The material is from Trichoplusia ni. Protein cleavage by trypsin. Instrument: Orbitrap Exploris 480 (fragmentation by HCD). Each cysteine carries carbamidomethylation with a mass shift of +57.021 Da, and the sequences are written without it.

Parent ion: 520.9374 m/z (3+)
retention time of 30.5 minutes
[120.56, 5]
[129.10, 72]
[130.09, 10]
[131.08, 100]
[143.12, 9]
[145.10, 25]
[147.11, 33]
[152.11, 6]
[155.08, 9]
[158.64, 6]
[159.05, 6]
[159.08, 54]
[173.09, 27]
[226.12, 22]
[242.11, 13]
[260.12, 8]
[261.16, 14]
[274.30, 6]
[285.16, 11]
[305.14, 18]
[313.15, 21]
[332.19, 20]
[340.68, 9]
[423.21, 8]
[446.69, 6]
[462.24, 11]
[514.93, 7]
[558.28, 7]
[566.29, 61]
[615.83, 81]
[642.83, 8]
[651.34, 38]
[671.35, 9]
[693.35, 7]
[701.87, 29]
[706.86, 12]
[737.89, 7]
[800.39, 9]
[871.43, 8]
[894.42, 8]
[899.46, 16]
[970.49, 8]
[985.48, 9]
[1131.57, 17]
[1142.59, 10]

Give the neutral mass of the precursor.
Taking the proton mass 1.00728 off the m/z and then multiplying by 3 gives 1559.790 Da.

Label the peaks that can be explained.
[(131.08, "y(2)(2+)"), (615.83, "y(11)(2+)"), (129.10, "y(1)-H2O"), (566.29, "y(10)(2+)"), (159.08, "b(2)"), (651.34, "y(12)(2+)"), (147.11, "y(1)"), (701.87, "y(13)(2+)"), (173.09, "int. AT"), (145.10, "int. AT-CO"), (313.15, "b(4)-H2O"), (332.19, "y(3)"), (1131.57, "y(10)"), (261.16, "y(2)"), (242.11, "b(3)-H2O"), (130.09, "y(1)-NH3"), (155.08, "int. AT-H2O"), (260.12, "b(3)"), (970.49, "y(8)-NH3"), (642.83, "y(12)-NH3(2+)"), (693.35, "y(13)-NH3(2+)"), (514.93, "p-H2O(3+)")]

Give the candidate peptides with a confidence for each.
SATAVGSERQLEANK
Assignment confidence: confident